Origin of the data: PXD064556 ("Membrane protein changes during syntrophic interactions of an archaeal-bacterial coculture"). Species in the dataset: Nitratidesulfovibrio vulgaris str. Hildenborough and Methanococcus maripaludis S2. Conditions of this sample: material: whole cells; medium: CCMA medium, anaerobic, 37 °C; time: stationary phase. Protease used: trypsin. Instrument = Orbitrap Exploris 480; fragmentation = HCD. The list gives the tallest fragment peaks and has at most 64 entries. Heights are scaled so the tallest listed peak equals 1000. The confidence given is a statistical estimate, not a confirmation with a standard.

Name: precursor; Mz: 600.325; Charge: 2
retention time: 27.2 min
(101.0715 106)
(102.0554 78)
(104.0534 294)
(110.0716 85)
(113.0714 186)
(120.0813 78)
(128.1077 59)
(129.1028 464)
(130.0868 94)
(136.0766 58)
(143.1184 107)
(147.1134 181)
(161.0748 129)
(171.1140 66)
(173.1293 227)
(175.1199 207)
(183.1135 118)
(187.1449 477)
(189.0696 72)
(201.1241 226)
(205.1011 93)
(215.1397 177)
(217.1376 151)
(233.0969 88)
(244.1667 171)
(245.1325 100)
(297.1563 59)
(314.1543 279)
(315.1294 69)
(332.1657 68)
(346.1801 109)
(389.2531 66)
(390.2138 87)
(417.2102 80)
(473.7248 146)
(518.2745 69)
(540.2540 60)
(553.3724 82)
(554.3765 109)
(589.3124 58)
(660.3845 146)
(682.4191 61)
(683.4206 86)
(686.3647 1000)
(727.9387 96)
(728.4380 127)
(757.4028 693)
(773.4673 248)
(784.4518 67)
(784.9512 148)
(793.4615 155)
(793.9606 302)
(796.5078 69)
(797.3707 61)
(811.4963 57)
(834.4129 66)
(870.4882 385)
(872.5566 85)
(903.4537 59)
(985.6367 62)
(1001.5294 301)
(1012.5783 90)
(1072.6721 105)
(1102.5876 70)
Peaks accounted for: 147.1134 = y1; 244.1667 = y2; 553.3724 = y5; 682.4191 = y6; 189.0696 = b2; 129.1028 = y1-H2O; 130.0868 = y1-NH3; 389.2531 = y7-H2O(2+); 161.0748 = a2; 102.0554 = immonium E; 104.0534 = immonium M
Best hit: GMDTIEPVLPK (probable)
Matched intensity: 17% | Bond coverage: 5 of 10 | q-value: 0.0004 | Species: Nitratidesulfovibrio vulgaris | Precursor neutral mass: 1198.635 Da | Stretches of unproven order: G1-M2, D3-I5, P7-L9